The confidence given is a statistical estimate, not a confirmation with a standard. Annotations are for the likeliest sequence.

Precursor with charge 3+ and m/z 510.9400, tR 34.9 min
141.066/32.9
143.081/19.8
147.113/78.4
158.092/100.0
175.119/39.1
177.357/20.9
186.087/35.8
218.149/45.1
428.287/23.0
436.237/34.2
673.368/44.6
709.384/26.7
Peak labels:
- y1, 147.113
- y2, 218.149
- y12^2+, 673.368
- b2, 186.087
- a2, 158.092
ID: NALDNRKEGAMIAK (confidence 0.60) or another sequence or form (confidence 0.40)

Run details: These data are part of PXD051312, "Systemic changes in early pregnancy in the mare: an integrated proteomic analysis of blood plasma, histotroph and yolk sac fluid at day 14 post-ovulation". The sample originates from Equus caballus. The peptides come from proteins digested with trypsin. Fragmentation: HCD.